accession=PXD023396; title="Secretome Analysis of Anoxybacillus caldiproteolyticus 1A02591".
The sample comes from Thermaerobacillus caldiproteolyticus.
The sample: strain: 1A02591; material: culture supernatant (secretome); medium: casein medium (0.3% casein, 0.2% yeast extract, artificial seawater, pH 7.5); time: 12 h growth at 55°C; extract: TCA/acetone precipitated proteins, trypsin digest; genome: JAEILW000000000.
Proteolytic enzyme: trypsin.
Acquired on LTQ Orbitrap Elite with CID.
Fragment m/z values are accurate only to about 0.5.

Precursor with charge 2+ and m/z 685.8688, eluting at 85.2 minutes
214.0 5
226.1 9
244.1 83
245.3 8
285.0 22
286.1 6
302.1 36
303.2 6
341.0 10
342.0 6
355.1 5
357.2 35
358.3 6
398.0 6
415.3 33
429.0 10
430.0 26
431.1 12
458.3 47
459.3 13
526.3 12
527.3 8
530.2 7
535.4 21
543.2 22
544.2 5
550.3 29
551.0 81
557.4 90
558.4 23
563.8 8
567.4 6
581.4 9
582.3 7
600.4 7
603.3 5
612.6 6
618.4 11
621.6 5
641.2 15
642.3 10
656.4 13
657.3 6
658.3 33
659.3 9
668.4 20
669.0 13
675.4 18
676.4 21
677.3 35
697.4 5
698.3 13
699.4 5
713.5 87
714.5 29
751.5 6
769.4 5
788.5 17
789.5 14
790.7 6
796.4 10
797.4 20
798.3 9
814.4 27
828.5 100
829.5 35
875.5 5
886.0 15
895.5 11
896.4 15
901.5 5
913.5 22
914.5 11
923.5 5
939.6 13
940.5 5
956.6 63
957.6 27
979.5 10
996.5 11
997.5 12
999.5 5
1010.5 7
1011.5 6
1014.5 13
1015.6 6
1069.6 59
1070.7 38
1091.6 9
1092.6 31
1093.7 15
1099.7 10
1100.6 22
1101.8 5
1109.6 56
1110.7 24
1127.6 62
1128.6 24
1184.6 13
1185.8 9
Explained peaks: 244.1 [y(2)], 357.2 [y(3)], 458.3 [y(4)], 557.4 [y(5)], 656.4 [y(6)], 713.5 [y(7)], 828.5 [y(8)], 956.6 [y(9)], 1069.6 [y(10)], 535.4 [y(10)^2], 1184.6 [y(11)], 302.1 [b(2)], 415.3 [b(3)], 543.2 [b(4)], 658.3 [b(5)], 814.4 [b(7)], 913.5 [b(8)], 1014.5 [b(9)], 1127.6 [b(10)], 226.1 [y(2)-H2O], 939.6 [y(9)-NH3], 526.3 [b(4)-NH3], 641.2 [b(5)-NH3], 697.4 [b(6)-H2O], 698.3 [b(6)-NH3], 796.4 [b(7)-H2O], 797.4 [b(7)-NH3], 895.5 [b(8)-H2O], 896.4 [b(8)-NH3], 996.5 [b(9)-H2O], 997.5 [b(9)-NH3], 1109.6 [b(10)-H2O], 677.3 [precursor-H2O^2], 358.3 [y(3) M+1], 459.3 [y(4) M+1], 544.2 [b(4) M+1], 558.4 [y(5) M+1], 657.3 [y(6) M+1], 659.3 [b(5) M+1], 699.4 [b(6)-NH3 M+1], 714.5 [y(7) M+1], 798.3 [b(7)-NH3 M+1], 829.5 [y(8) M+1], 914.5 [b(8) M+1], 940.5 [y(9)-NH3 M+1], 957.6 [y(9) M+1], 1015.6 [b(9) M+1], 1070.7 [y(10) M+1], 1110.7 [b(10)-H2O M+1], 1128.6 [b(10) M+1], 1185.8 [y(11) M+1]
Likeliest peptide: WDLQN(deam)GVVTIPK
How sure: 99%
Modifications: deamidation on N5; Elemental formula: C63H99N15O19; Error: -0.8 ppm; Intensity explained: 70%; Precursor neutral mass: 1369.723 Da; Residues whose order the peaks leave open: P11-K12